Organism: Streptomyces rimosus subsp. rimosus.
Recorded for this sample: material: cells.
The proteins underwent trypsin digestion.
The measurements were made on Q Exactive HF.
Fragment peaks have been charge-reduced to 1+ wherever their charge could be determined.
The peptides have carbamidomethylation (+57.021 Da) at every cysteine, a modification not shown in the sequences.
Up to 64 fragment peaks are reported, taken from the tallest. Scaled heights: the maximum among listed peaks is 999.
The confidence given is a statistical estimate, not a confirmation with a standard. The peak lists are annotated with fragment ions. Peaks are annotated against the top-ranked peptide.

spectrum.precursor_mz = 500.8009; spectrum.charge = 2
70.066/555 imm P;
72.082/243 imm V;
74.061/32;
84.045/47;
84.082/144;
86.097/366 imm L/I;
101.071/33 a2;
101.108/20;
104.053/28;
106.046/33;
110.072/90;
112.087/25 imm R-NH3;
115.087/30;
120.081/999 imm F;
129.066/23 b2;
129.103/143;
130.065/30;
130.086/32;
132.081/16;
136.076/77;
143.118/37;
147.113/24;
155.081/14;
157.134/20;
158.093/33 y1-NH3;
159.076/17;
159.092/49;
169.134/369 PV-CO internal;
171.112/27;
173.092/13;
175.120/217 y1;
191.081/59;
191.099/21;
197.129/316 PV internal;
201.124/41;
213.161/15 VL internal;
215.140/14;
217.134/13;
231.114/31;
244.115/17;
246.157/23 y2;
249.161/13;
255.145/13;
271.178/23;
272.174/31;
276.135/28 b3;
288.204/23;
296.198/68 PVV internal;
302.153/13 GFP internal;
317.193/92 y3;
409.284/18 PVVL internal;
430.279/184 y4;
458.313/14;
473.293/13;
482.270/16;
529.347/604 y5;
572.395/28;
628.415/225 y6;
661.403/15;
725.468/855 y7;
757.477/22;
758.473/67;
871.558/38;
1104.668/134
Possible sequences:
1. AGFPVVLAAR [0.99]
Formula: C47H77N13O11
Theoretical neutral mass: 999.5866 Da
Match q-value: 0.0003
From protein: 3-hydroxybutyryl-CoA dehydrogenase (mmgB1, A0ABY3YV66)
Organism: Streptomyces rimosus
Residues whose order the peaks leave open: A1-G2